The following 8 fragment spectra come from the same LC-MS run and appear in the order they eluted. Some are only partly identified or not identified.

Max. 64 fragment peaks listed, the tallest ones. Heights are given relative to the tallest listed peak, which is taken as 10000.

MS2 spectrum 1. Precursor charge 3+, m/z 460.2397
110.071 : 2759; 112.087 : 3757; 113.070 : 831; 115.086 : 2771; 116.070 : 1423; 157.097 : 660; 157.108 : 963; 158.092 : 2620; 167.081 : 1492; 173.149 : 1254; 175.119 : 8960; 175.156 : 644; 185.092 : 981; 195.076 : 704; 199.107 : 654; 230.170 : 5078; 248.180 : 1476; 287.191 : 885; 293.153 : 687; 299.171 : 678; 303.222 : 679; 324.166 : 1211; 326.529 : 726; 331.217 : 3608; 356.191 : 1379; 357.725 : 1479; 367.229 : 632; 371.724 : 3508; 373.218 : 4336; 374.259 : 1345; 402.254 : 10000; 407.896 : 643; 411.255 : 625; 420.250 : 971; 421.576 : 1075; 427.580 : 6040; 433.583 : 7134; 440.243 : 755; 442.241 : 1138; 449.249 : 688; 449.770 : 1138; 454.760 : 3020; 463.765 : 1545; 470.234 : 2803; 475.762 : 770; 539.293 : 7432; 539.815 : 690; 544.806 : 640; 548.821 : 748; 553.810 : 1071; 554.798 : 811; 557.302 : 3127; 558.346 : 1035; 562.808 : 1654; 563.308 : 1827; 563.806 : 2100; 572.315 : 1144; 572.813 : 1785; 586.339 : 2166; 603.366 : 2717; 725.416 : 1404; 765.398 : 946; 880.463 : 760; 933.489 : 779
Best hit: [+229.1629]-TAPSRPS[+79.9663]PTR
Estimated probability: 99%
Annotation: b2 at 402.254, y1 at 175.119, y5-H3PO4 at 539.293, precursor-H3PO4+++ at 427.580, intact tag at 230.170, y3 at 373.218, imm. R-NH3 at 112.087, b1 at 331.217, b5++ at 371.724, b7-H3PO4++ at 454.760, y1-NH3 at 158.092, b4 at 586.339, internal PS-H2O at 167.081, b5-NH3 at 725.416, y3-NH3 at 356.191, a2 at 374.259, y4-H3PO4 at 442.241, b9-H3PO4++ at 553.810, a4 at 558.346, internal PS at 185.092, b6++ at 420.250, y1-H2O at 157.108, y9-H3PO4++ at 475.762, y8-H3PO4++ at 440.243, a1 at 303.222, internal PS-CO at 157.097, internal PT at 199.107

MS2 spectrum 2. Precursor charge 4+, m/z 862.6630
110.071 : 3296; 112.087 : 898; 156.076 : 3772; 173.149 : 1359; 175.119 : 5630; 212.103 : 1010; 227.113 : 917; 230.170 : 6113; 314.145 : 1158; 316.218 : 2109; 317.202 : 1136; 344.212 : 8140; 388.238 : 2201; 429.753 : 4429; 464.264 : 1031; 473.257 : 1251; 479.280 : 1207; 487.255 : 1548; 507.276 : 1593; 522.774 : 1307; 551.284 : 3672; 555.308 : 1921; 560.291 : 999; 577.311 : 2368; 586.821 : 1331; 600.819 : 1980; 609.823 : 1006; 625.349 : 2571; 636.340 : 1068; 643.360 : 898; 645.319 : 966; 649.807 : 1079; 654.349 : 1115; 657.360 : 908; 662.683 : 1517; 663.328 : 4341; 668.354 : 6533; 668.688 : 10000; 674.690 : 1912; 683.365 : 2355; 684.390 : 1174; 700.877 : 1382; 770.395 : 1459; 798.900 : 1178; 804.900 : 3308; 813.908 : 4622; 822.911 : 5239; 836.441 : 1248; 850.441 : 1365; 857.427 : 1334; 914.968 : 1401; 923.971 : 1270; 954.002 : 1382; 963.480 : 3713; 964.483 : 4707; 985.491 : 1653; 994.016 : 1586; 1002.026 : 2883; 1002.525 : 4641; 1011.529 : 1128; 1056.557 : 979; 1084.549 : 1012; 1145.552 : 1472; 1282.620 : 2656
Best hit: [+229.1629]-NPNQSSQVM[+15.9949]DPPTARPTEPES[+79.9663]PK[+229.1629]NDR as its M+1 isotope
Estimated probability: 95%
Annotation: b1 at 344.212, intact tag at 230.170, y1 at 175.119, y16-H3PO4++ isotope at 1002.525, y5++ at 429.753, y16-H3PO4++ at 1002.026, b10-CH4SO at 1282.620, y8-H3PO4++ at 577.311, b4 at 683.365, a1 at 316.218, b3 at 555.308, b7 at 985.491, b5 at 770.395, b6 at 857.427, internal PK[+229.1629]ND at 684.390, y6-H3PO4++ at 464.264, b8 at 1084.549, y7-H3PO4 at 1056.557, imm. R-NH3 at 112.087

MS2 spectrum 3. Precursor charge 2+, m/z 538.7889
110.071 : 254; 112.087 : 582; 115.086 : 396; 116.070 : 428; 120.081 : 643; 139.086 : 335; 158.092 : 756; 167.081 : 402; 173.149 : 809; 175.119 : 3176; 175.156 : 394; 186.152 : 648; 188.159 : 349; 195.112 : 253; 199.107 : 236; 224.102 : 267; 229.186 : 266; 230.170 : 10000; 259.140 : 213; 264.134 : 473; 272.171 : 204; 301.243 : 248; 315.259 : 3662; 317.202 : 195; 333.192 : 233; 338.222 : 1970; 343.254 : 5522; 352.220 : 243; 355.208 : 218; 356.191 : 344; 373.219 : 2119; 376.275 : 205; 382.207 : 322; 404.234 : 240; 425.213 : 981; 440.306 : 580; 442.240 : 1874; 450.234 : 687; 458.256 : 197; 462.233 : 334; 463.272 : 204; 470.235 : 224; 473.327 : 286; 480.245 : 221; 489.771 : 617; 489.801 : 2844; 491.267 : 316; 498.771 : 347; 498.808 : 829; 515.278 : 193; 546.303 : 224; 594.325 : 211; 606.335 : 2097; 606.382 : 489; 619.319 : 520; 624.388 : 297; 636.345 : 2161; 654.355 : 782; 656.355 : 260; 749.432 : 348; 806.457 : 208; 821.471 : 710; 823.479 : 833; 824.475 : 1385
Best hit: [+229.1629]-LPPS[+79.9663]PTR
Estimated probability: 90%
Next best: [+229.1629]-IPPS[+79.9663]TPR (prob. 10%)
Annotation, assuming the first: intact tag at 230.170, b1 at 343.254, a1 at 315.259, y1 at 175.119, precursor-H3PO4++ at 489.801, y6-H3PO4 at 636.345, y3 at 373.219, y4-H3PO4 at 442.240, y1-NH3 at 158.092, imm. R-NH3 at 112.087, b2 at 440.306, b4-H3PO4 at 606.382, y3-NH3 at 356.191, internal PP at 195.112, internal PT at 199.107, y3-H2O at 355.208, y2-NH3 at 259.140

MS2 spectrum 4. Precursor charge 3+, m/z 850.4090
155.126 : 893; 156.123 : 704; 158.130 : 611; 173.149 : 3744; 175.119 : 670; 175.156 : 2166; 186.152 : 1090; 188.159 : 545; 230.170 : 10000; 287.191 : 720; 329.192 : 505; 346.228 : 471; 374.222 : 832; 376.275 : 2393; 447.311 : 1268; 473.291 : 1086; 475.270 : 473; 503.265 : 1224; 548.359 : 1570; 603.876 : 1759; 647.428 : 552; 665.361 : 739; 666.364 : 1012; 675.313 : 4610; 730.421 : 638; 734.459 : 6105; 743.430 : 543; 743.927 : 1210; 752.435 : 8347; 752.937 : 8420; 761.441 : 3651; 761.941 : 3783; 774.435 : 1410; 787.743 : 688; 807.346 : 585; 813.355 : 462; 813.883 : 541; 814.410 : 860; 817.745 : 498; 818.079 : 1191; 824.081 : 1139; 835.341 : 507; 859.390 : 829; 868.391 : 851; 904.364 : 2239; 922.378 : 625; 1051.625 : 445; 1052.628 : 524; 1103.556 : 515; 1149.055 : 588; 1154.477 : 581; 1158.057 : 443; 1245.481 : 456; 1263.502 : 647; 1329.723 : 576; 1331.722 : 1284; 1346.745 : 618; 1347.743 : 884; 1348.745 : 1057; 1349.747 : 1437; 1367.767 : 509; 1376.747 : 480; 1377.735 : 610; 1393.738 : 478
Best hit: [+229.1629]-GSEGDC[+57.0215]S[+79.9663]PEDK[+229.1629]NSVTAK[+229.1629] as its M+1 isotope
Estimated probability: 65%
Next best: [+229.1629]-GSEGDC[+57.0215]SPEDK[+229.1629]N[+0.9840]S[+79.9663]VTAK[+229.1629] (prob. 20%); [+229.1629]-GSEGDC[+57.0215]SPEDK[+229.1629]NS[+79.9663]VTAK[+229.1629] as its M+1 isotope (prob. 15%)
Annotation, assuming the first: intact tag at 230.170, y5 at 734.459, b5 at 675.313, y1 at 376.275, b7-H3PO4 at 904.364, y3 at 548.359, y2 at 447.311, b3 at 503.265, b2 at 374.222, b1 at 287.191, a6 at 807.346, y4 at 647.428, b6 at 835.341, a3 at 475.270, a2 at 346.228, b10-H3PO4 at 1245.481

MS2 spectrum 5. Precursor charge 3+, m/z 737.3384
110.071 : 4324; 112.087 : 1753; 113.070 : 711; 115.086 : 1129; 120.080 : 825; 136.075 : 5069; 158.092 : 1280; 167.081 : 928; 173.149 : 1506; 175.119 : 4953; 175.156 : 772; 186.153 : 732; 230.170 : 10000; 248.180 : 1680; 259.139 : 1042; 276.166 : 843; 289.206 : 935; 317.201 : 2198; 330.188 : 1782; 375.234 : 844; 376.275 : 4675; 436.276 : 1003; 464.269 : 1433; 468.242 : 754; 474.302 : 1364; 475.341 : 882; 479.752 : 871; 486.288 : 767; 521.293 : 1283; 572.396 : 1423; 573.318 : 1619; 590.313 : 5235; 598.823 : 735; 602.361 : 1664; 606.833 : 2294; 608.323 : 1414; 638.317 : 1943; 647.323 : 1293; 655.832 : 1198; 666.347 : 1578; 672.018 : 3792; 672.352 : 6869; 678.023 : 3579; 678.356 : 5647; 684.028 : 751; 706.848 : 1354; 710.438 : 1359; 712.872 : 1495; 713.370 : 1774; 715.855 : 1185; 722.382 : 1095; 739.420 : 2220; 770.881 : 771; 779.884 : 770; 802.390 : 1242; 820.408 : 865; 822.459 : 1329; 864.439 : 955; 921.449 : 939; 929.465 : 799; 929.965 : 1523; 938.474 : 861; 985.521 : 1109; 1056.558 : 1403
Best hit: [+229.1629]-SFGS[+79.9663]PNRAYT[+79.9663]HQVVTR as its M+1 isotope
Estimated probability: 95%
Annotation: intact tag at 230.170, b4-H3PO4 at 590.313, imm. Y at 136.075, y1 at 175.119, imm. H at 110.071, y10-H3PO4++ at 606.833, y6 at 739.420, b1 at 317.201, imm. R-NH3 at 112.087, y5 at 602.361, b2 at 464.269, y9-H3PO4 at 1056.558, y4 at 474.302, y7-H3PO4 at 822.459, b3 at 521.293, y1-NH3 at 158.092, y8-H3PO4 at 985.521, y2-NH3 at 259.139, a2 at 436.276, a1 at 289.206, y3 at 375.234, y2 at 276.166, imm. F at 120.080

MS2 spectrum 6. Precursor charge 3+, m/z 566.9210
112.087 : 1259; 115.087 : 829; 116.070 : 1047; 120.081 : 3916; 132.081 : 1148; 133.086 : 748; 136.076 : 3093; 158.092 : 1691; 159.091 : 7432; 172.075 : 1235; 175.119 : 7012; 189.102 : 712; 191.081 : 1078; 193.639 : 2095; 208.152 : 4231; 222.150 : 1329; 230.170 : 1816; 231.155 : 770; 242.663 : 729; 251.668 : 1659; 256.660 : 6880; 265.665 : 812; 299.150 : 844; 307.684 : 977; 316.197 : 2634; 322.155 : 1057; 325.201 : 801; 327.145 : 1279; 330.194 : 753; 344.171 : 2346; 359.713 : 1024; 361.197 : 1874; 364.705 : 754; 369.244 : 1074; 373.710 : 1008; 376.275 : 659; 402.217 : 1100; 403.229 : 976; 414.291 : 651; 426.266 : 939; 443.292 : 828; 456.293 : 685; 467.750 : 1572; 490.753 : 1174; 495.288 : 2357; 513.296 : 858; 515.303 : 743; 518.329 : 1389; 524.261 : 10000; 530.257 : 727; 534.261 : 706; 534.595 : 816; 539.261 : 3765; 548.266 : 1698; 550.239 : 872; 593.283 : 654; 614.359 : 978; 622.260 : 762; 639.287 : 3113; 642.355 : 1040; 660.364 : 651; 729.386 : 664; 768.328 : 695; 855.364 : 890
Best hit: [+229.1629]-RGS[+79.9663]FSSENYWR as its M+1 isotope
Estimated probability: 20%
Next best: [+229.1629]-RGSFSSEN[+0.9840]Y[+79.9663]WR (prob. 10%); [+229.1629]-RGSFS[+79.9663]SENYWR as its M+1 isotope (prob. 5%); another sequence or form (prob. 65%)
Annotation, assuming the first: y3 at 524.261, imm. W at 159.091, y1 at 175.119, b3-H3PO4++ at 256.660, imm. F at 120.081, imm. Y at 136.076, y2-NH3 at 344.171, b1++ at 193.639, y2 at 361.197, intact tag at 230.170, y1-NH3 at 158.092, b2++ at 222.150, imm. R-NH3 at 112.087, b5-H3PO4++ at 373.710, b2-NH3 at 426.266, b2 at 443.292, b4-H3PO4++ at 330.194

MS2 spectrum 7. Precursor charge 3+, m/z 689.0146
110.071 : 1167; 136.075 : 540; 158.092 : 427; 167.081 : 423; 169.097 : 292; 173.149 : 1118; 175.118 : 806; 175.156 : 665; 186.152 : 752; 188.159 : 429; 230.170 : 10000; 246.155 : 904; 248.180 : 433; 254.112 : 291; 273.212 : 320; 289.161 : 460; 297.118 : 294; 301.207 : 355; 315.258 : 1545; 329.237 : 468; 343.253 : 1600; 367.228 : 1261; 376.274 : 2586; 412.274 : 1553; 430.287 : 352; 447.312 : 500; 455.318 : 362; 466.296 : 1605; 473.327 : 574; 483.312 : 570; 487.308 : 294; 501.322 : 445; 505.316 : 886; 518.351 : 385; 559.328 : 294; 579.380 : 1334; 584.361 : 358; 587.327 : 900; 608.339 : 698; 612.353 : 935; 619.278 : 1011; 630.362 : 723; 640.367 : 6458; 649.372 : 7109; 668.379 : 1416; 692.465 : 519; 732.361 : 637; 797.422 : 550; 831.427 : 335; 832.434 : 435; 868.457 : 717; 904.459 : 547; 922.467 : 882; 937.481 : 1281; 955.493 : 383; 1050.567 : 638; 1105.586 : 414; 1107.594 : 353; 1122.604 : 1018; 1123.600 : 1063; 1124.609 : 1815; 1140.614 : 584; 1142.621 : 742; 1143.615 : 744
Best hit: [+229.1629]-HVILSGST[+79.9663]EVISNEGGR as its M+1 isotope
Estimated probability: 30%
Next best: [+229.1629]-HVILS[+79.9663]GSTEVISNEGGR as its M+1 isotope (prob. 30%); [+229.1629]-HVILSGS[+79.9663]TEVISNEGGR as its M+1 isotope (prob. 30%)
Annotation, assuming the first: intact tag at 230.170, b2 at 466.296, b3 at 579.380, b1 at 367.228, imm. H at 110.071, y6 at 619.278, y1 at 175.118, y7 at 732.361, b4 at 692.465, y3 at 289.161, y8 isotope at 832.434, y1-NH3 at 158.092, y8 at 831.427

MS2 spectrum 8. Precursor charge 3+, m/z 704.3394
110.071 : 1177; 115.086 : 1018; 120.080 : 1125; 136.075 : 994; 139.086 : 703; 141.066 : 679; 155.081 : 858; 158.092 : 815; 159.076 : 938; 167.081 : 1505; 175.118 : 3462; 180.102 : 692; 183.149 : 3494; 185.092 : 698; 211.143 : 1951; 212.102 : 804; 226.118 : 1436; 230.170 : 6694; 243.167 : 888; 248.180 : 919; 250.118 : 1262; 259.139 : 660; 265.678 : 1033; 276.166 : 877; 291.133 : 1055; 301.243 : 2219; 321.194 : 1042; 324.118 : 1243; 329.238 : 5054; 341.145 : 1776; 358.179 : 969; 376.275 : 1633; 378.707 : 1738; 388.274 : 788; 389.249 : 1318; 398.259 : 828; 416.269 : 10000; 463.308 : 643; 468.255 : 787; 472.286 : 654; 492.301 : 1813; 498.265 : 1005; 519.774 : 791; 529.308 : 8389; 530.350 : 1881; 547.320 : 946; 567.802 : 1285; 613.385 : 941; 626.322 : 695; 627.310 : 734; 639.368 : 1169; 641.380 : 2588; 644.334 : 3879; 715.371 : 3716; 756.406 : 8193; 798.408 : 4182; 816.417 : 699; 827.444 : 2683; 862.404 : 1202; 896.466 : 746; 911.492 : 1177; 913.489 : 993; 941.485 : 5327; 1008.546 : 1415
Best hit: [+229.1629]-VSPQDANPLM[+15.9949]AN[+0.9840]GT[+79.9663]LTR
Estimated probability: 90%
Annotation: b2 at 416.269, y5-H3PO4 at 529.308, b5 at 756.406, intact tag at 230.170, b7 at 941.485, b1 at 329.238, y6-H3PO4 at 644.334, y7-H3PO4 at 715.371, internal PL-CO at 183.149, y1 at 175.118, b6 at 827.444, b4 at 641.380, a1 at 301.243, internal PL at 211.143, internal PQD at 341.145, internal SP-H2O at 167.081, internal PQ at 226.118, y3 at 389.249, y8-H3PO4 at 862.404, a7 at 913.489, internal PLM[+15.9949] at 358.179, a4 at 613.385, y2 at 276.166, b2-H2O at 398.259, y1-NH3 at 158.092, internal NP at 212.102, a2 at 388.274, internal SP at 185.092, y2-NH3 at 259.139, y4-H3PO4 at 472.286

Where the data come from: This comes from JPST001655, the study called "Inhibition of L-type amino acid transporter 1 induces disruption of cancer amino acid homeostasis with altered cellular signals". The biological material was derived from Homo sapiens. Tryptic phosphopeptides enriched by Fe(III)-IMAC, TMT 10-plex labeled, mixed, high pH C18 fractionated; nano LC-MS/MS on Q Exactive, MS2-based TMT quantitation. The peptides come from proteins digested with trypsin. Note that the instrument was Q Exactive.